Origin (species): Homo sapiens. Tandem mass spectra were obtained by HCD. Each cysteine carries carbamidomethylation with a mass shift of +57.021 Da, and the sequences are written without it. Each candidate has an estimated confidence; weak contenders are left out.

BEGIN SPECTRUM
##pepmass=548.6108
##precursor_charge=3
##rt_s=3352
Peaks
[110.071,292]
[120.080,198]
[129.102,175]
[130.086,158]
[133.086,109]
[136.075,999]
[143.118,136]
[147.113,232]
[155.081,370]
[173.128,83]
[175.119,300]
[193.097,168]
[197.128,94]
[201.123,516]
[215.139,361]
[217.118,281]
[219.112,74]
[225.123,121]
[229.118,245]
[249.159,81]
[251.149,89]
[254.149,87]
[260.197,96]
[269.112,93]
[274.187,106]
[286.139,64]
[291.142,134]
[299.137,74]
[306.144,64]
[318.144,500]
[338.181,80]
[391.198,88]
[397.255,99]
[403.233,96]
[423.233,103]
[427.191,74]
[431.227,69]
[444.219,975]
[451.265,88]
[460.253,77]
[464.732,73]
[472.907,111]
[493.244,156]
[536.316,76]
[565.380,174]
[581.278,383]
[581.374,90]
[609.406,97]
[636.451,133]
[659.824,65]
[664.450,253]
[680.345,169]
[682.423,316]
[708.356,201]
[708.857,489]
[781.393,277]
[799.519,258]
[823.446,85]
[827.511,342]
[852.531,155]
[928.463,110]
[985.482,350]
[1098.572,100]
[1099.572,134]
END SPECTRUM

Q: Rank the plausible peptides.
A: VEPGYLGFTVHPGDR (confidence 99%)

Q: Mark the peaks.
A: 175.119 (y1), 444.219 (y4), 581.278 (y5), 291.142 (y5 2+), 680.345 (y6), 781.393 (y7), 391.198 (y7 2+), 928.463 (y8), 464.732 (y8 2+), 985.482 (y9), 493.244 (y9 2+), 1098.572 (y10), 659.824 (y12 2+), 708.356 (y13 2+), 229.118 (b2), 427.191 (y4-NH3), 201.123 (a2), 155.081 (PG internal), 306.144 (GFT internal), 318.144 (PGY internal), 338.181 (TVH internal), 431.227 (PGYL internal), 110.071 (Imm-H), 120.080 (Imm-F), 136.075 (Imm-Y), 1099.572 (y10 13C)

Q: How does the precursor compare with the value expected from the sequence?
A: The calculated value is m/z 548.6107, and the resulting error is +0.1 ppm.

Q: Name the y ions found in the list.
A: y1, y4, y5, y6, y7, y8, y9, y10, y12 and y13.